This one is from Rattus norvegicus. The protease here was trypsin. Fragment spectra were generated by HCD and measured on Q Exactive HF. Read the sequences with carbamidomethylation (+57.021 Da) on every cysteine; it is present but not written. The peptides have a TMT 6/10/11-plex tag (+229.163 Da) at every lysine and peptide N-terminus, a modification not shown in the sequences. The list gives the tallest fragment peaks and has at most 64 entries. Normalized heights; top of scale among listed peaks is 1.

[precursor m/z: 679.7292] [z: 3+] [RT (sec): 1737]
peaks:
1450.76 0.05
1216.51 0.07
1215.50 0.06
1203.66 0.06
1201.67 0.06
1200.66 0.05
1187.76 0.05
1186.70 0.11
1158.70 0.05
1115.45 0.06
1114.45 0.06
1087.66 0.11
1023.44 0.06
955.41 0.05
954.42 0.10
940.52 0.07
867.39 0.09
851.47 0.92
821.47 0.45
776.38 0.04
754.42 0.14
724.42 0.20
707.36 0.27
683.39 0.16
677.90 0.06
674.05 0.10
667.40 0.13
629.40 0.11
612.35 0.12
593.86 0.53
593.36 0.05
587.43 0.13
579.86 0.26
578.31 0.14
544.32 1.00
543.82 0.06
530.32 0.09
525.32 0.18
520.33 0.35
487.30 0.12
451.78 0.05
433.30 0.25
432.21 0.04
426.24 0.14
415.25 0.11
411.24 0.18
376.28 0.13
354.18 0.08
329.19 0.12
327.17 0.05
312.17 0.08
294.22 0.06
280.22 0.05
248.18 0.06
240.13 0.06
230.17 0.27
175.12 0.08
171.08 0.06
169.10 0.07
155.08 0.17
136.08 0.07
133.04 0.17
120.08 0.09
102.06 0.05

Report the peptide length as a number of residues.
The peptide has 16 residues.

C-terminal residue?
Arginine [R].

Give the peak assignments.
y1 +R 175.12
y3 +PG 329.19
y5 +PV 525.32
y6 +S 612.35
y7 +A 683.39
y8 +A 754.42
y9 +P 851.47
y9^2 426.24
y15 1450.76
b1 +K 587.43
b1^2 294.22
b4^2 +PMS 451.78
b5^2 +A 487.30
b6^2 +N 544.32
b7 +V 1186.70
b7^2 593.86
b9^2 +PA 677.90
y3-NH3 312.17
y4-NH3 411.24
a7 1158.70
precursor-NH3^3 674.05
PG internal 155.08
PA internal 169.10
PAA internal 240.13
PAAS internal 327.17
intact tag 230.17

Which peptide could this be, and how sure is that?
KPMSANVPAASPVPGR
Match probability: 99%
Another precursor seems to contribute: GQYECSCTPGFSGK/3 at m/z 679.33, with y1 376.28, b2 415.25, y2 433.30, y3 520.33, b3 578.31, y4 667.40, b4 707.36, y5 724.42, y6 821.47, b5 867.39, b6 954.42, b7 1114.45, b8 1215.50